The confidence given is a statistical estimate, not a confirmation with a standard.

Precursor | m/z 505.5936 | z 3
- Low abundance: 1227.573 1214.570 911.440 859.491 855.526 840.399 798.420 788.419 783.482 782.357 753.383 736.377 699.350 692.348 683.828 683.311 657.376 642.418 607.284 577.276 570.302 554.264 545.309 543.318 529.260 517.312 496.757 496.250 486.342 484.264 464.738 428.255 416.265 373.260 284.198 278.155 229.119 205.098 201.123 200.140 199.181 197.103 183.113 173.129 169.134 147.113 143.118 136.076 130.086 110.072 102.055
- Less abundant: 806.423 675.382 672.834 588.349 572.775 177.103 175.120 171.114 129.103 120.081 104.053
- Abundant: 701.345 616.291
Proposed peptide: LGLSSEASYRFER (prob. 99%)
Modifications: none; Calculated monoisotopic mass: 1513.7525 Da; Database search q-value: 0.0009; Source protein: Phenylalanine--tRNA ligase beta subunit (pheT, Q728S0); Residues whose order the peaks leave open: A7-E12
Assignments: y1+ (175.12), y7++ (464.74), y8++ (529.26), y9++ (572.78), y10++ (616.29), y11++ (672.83), y12++ (701.35), b2+ (171.11), b3+ (284.20), y6-NH3+ (840.40), y7-NH3+ (911.44), y10-H2O++ (607.28), a2+ (143.12), int(LS-CO) (173.13), int(LS-H2O) (183.11), int(LS) (201.12), E immonium (102.06), F immonium (120.08), Y immonium (136.08)

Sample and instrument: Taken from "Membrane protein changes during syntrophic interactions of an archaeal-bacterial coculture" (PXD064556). Species in the dataset: Nitratidesulfovibrio vulgaris str. Hildenborough and Methanococcus maripaludis S2. Experimental condition: material: whole cells; medium: CCMA medium, anaerobic, 37 °C; time: stationary phase. Protein digestion was performed with trypsin. Instrument and fragmentation method: Orbitrap Exploris 480, HCD.